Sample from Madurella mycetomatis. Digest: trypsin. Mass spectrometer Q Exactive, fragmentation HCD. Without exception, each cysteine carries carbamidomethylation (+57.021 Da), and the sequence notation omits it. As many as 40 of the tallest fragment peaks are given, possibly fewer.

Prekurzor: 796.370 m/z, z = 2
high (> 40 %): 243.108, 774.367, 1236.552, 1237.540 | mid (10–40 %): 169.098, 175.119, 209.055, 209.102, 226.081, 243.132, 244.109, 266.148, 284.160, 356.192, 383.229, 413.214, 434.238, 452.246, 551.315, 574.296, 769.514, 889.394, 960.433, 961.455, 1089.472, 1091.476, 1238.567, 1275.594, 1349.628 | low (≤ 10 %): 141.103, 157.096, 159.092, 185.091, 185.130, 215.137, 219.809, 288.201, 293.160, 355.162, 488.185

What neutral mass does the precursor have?
Computed: 1590.725 Da. Method: (m/z − 1.00728) × 2.

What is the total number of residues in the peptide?
It has 15 residues.

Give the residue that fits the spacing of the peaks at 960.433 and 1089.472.
The gap comes to 129.039. The residue that fits is glutamate (E), residue mass 129.043.

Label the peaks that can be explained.
175.119 -> y1 +R | 574.296 -> y6 | 774.367 -> y8 +AE | 960.433 -> y10 +AD | 1089.472 -> y11 +E | 1236.552 -> y12 +F | 1349.628 -> y13 +I | 243.108 -> b2 +NQ | 356.192 -> b3 +I | 889.394 -> b8 | 413.214 -> y4-NH3 | 226.081 -> b2-NH3 | 157.096 -> int(PS-CO) | 185.091 -> int(PS)

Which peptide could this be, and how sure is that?
* NQIFEADAESGPSAR: 99%

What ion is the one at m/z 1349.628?
The ion y13 accounts for m/z 1349.628: the last 13 residues (IFEADAESGPSAR), charge 1+.